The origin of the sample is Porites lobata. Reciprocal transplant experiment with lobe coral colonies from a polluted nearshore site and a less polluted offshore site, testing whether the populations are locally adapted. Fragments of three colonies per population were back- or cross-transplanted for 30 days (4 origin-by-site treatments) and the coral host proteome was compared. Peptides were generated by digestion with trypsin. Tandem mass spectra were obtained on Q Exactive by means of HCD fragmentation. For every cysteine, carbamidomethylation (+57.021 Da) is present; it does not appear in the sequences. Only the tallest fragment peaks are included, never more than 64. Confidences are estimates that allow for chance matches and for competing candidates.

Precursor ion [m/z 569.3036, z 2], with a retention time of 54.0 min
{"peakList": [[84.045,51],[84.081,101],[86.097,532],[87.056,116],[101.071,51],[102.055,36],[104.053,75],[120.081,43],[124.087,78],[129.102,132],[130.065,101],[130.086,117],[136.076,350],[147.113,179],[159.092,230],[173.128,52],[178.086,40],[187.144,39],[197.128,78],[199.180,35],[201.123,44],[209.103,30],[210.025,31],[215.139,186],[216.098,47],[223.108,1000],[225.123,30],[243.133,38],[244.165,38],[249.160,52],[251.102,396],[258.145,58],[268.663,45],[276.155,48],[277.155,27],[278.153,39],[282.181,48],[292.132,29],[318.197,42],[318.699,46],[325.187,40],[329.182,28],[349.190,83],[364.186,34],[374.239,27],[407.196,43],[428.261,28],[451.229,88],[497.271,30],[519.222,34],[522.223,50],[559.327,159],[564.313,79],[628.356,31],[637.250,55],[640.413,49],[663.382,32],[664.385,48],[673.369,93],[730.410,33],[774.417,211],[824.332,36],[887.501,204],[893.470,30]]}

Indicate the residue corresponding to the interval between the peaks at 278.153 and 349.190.
For a gap of 71.037, the match is alanine (A), with residue mass 71.037.

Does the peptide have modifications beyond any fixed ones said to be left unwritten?
No modifications to list.

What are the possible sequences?
#1 SYLTNPIAMK - very strong, 99%

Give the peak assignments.
84.081,K-NH3 immonium
86.097,L/I immonium
87.056,N immonium
104.053,M immonium
129.102,y1-H2O
130.086,y1-NH3
136.076,Y immonium
147.113,y1
187.144,int LT-CO
197.128,int LT-H2O
215.139,int LT
216.098,int TN
223.108,a2
249.160,int YL-CO
251.102,b2
277.155,int YL
278.153,y2
282.181,int PIA
325.187,int NPI
329.182,int LTN
349.190,y3
364.186,b3
559.327,y5
673.369,y6
774.417,y7
887.501,y8

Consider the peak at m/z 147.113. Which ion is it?
m/z 147.113: y1, the last residue (K), charge 1+.

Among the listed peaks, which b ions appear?
b2 and b3.